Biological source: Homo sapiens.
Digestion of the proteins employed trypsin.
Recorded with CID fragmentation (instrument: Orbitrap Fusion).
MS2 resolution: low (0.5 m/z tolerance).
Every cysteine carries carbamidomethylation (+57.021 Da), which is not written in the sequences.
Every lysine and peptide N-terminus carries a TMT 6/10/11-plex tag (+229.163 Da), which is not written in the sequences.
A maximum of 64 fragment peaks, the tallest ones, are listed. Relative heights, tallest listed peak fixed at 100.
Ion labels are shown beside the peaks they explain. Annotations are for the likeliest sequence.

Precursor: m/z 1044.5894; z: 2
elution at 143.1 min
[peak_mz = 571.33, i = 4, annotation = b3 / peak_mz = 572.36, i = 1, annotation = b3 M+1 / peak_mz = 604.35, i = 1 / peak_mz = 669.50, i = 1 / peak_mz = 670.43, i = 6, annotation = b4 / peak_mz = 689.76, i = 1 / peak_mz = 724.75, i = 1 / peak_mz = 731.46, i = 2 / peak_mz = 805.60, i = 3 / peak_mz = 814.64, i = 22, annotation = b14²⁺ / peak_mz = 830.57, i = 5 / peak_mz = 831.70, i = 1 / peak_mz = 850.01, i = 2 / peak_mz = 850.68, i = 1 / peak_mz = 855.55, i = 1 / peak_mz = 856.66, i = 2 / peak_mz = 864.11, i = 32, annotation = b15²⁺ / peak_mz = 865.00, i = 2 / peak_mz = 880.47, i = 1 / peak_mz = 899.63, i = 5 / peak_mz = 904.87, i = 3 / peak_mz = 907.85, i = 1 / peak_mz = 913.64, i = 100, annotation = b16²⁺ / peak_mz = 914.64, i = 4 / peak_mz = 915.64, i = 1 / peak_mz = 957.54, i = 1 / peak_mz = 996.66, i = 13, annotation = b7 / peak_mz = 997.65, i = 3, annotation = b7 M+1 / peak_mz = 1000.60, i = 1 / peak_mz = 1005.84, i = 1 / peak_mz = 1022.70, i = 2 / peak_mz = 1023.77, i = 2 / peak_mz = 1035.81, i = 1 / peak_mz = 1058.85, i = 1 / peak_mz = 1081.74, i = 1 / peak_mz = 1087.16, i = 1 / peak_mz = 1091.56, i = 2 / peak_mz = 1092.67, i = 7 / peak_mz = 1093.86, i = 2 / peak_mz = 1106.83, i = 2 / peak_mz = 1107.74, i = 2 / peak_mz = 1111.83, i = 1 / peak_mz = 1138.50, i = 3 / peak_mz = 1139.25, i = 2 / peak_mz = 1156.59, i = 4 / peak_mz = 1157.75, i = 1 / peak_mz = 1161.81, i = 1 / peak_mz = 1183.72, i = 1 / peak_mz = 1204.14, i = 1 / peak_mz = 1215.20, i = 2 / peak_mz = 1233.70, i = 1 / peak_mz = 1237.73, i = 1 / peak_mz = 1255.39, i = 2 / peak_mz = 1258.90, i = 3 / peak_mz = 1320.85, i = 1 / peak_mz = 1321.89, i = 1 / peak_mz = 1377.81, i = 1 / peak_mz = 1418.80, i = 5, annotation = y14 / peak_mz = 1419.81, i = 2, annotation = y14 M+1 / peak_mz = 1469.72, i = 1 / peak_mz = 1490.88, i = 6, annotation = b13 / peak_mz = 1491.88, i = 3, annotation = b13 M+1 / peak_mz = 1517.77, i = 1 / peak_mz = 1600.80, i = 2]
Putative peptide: LVEVPNDGGPLGIHVVPF (99%)
Modifications: only the fixed ones
Error: +1.2 ppm
Intensity explained: 67%
Backbone bonds with an ion: 7 of 17
Protein's organism: Homo sapiens